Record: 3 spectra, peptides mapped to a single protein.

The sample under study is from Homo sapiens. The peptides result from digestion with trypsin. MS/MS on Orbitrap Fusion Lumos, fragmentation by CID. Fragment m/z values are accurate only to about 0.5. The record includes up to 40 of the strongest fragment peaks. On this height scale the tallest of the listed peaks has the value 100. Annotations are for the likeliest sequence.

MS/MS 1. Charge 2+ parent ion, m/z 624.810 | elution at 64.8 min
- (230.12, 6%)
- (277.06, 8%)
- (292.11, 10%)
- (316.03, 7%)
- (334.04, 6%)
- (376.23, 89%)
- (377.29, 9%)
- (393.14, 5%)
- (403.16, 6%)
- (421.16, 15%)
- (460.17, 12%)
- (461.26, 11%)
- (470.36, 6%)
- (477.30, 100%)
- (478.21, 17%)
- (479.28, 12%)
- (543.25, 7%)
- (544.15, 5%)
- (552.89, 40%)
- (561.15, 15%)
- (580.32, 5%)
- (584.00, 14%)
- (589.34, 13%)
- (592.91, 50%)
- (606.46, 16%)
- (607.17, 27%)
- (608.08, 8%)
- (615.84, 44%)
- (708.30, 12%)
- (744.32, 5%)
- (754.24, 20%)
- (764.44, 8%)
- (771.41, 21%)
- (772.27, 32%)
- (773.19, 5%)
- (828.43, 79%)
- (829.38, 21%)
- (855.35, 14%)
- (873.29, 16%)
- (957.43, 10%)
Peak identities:
  376.23 y1 +K[+229.1629]
  477.30 y2 +T
  771.41 y4 +M[+15.9949]F
  828.43 y5 +G
  957.43 y6 +E
  552.89 y7 2+ +F
  292.11 b3 +SGF
  421.16 b4 +E
  478.21 b5 +G
  772.27 b7 +M[+15.9949]F
  873.29 b8 +T
  606.46 y3-H2O
  470.36 y6-H2O 2+
  403.16 b4-H2O
  460.17 b5-H2O
  607.17 b6-H2O
  754.24 b7-H2O
  855.35 b8-H2O
  393.14 a4
  744.32 a7
  615.84 precursor-H2O 2+
  377.29 y1 M+1
  608.08 b6-H2O M+1
  773.19 b7 M+1
  829.38 y5 M+1
Putative IDs:
* SGFEGM[+15.9949]FTK[+229.1629] (almost certain, 99%)

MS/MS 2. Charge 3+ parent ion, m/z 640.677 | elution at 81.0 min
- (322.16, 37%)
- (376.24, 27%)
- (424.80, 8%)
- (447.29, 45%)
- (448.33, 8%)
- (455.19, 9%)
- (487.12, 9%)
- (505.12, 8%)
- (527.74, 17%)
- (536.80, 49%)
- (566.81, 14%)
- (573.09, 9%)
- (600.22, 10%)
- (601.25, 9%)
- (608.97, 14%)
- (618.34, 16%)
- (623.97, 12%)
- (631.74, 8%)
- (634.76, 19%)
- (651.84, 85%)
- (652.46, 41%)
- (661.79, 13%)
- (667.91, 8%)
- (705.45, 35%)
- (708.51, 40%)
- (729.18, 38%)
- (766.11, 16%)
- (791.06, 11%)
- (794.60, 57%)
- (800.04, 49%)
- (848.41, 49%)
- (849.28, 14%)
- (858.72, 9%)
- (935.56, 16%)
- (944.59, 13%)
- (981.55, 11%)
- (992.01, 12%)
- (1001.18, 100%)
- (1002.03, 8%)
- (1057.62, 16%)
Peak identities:
  322.16 y2 +FR
  376.24 y6 2+
  848.41 y7 +P
  424.80 y7 2+
  651.84 y9 2+ +PK[+229.1629]
  708.51 y10 2+ +L
  766.11 y11 2+ +D
  794.60 y12 2+ +G
  858.72 y13 2+ +Q
  505.12 b5
  618.34 b6 +L
  536.80 b8 2+ +PK[+229.1629]
  800.04 b13 2+
  487.12 b5-H2O
  600.22 b6-H2O
  527.74 b8-H2O 2+
  791.06 b13-H2O 2+
  634.76 precursor-H2O 3+
  849.28 y7 M+1
Putative IDs:
* FGQGDLPK[+229.1629]PINSDFR (almost certain, 99%)

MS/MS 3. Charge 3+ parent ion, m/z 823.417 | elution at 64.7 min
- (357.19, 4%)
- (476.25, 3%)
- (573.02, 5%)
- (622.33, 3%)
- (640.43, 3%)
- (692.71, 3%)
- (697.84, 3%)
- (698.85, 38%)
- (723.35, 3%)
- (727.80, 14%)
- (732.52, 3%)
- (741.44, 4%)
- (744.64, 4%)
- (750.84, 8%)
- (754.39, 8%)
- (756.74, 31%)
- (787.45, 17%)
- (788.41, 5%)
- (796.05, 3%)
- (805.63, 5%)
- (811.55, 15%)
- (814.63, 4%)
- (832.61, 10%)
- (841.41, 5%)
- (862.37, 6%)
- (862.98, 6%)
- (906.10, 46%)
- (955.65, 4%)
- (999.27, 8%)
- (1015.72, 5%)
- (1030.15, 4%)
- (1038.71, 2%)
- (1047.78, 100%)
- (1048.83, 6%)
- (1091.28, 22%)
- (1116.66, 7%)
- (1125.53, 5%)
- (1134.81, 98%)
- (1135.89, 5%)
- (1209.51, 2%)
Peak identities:
  476.25 y4
  787.45 y7 +PVD
  573.02 y8 2+ +K[+229.1629]
  754.39 y11 2+ +TM[+15.9949]D
  862.37 y13 2+ +SE
  906.10 y14 2+ +S
  955.65 y15 2+ +V
  999.27 y16 2+ +S
  1047.78 y17 2+ +P
  698.85 y17 3+
  1091.28 y18 2+ +S
  727.80 y18 3+
  1134.81 y19 2+ +S
  756.74 y19 3+
  1209.51 b12
  841.41 b14 2+ +DK[+229.1629]
  750.84 y19-H2O 3+
  357.19 b4-H2O
  640.43 b7-H2O
  832.61 b14-H2O 2+ or b9
  788.41 y7 M+1
Putative IDs:
* SISSPSVSSETM[+15.9949]DK[+229.1629]PVDLSTR (almost certain, 99%)

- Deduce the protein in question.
  E3 SUMO-protein ligase RanBP2 (RANBP2, P49792).